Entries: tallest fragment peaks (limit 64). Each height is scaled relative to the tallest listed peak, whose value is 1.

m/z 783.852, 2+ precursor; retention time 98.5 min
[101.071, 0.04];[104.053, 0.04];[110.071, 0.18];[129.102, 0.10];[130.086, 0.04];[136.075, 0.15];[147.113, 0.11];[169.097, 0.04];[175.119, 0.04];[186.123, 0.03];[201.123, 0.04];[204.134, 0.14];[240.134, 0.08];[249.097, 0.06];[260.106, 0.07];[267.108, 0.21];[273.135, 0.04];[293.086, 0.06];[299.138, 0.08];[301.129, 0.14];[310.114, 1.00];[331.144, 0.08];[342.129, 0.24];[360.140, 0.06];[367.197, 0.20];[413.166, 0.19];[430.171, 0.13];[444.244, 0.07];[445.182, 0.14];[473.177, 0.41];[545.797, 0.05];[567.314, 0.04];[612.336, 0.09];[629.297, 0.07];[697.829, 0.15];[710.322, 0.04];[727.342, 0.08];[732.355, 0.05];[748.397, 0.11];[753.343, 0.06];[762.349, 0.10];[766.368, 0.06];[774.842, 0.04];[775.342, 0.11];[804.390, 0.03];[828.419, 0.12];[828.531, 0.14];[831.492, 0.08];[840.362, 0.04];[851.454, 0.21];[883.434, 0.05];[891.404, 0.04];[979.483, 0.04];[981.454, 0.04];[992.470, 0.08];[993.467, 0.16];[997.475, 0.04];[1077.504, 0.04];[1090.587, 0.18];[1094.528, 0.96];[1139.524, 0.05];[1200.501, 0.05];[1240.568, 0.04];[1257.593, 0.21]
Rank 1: (+43.01)-EHYPNGVC(+57.02)TVYGK 0.99
Mods: carbamylation on the N-terminus and carbamidomethylation on C8
Formula: C68H99N19O22S
Explained intensity: 60%
Taxon: Homo sapiens
Identified fragments:
147.11: y1
204.13: y2
367.20: y3
567.31: y5
727.34: y6
883.43: y8
997.48: y9
1094.53: y10
1257.59: y11
629.30: y11^2
697.83: y12^2
310.11: b2
473.18: b3
840.36: b7
1200.50: b10
129.10: y1-H2O
130.09: y1-NH3
186.12: y2-H2O
710.32: y6-NH3
1077.50: y10-NH3
1240.57: y11-NH3
445.18: a3
774.84: precursor-H2O^2
775.34: precursor-NH3^2
201.12: TV internal
260.11: VC(+57.02) internal
273.14: HY-CO internal
301.13: HY internal
110.07: imm H
136.08: imm Y

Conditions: Sample origin: Homo sapiens. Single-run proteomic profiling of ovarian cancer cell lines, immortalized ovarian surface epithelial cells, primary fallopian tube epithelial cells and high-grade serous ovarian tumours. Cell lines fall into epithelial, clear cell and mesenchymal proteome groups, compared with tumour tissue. Recorded for this sample: material: cell line; strain: 59M. Digestion enzyme: trypsin. The peptide ions were fragmented by HCD.